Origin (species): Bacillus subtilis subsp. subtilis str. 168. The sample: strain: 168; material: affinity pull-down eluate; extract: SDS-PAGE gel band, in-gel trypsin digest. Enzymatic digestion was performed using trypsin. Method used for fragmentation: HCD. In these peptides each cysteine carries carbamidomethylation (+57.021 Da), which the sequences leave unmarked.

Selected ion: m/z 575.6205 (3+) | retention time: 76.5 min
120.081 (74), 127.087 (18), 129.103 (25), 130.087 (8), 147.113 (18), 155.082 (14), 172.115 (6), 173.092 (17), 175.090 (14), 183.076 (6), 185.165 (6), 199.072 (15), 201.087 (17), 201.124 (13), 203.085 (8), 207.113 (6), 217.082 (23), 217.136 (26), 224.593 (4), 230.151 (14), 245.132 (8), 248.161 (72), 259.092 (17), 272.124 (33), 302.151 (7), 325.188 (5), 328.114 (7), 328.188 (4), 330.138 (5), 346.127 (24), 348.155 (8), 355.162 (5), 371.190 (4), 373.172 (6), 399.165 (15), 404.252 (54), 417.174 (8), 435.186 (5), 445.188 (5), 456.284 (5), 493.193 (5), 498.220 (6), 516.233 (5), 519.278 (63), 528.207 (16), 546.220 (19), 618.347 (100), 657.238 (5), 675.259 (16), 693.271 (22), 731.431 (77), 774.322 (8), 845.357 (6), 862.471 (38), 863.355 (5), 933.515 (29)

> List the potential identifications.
{"EAFSEEVAMLVDGVTK": "99%"}

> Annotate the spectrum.
- 147.11: y1
- 248.16: y2
- 404.25: y4
- 519.28: y5
- 618.35: y6
- 731.43: y7
- 862.47: y8
- 933.52: y9
- 201.09: b2
- 348.16: b3
- 435.19: b4
- 693.27: b6
- 129.10: y1-H2O
- 130.09: y1-NH3
- 230.15: y2-H2O
- 183.08: b2-H2O
- 417.17: b4-H2O
- 546.22: b5-H2O
- 675.26: b6-H2O
- 173.09: a2
- 175.09: int AM-CO
- 199.07: int SE-H2O
- 201.12: int VT
- 203.09: int AM
- 217.08: int SE
- 217.14: int ML-CO
- 245.13: int ML
- 259.09: int EE
- 272.12: int VDG
- 302.15: int VAM
- 328.11: int SEE-H2O
- 328.19: int LVD
- 346.13: int SEE
- 371.19: int VDGV
- 373.17: int DGVT
- 493.19: int FSEE
- 120.08: immonium F